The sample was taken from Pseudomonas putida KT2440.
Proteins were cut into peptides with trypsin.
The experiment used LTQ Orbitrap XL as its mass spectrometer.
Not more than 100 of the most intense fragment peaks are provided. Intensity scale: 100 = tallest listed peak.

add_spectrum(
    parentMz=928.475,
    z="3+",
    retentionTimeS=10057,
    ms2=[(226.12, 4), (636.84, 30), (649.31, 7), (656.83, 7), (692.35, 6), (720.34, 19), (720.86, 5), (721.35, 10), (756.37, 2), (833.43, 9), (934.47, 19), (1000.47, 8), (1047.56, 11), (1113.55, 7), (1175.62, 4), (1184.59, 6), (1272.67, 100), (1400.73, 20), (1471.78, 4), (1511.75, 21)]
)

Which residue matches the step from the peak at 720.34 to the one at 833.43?
The residue matching the gap of 113.09 is leucine or isoleucine (L/I), residue mass 113.08.

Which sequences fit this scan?
YHEKEAEIIAQAGAPGALTIATNMAGR (confidence 0.99)

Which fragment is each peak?
internal GAP at 226.12 | y13^2 at 636.84 | y6 at 649.31 | b11^2 at 656.83 | b12^2 at 692.35 | y7 at 720.34 | b13^2 at 720.86 | b14^2 at 756.37 | y8 at 833.43 | y9 at 934.47 | b8 at 1000.47 | y10 at 1047.56 | b9 at 1113.55 | y12 at 1175.62 | b10 at 1184.59 | y13 at 1272.67 | y15 at 1400.73 | y16 at 1471.78 | b14 at 1511.75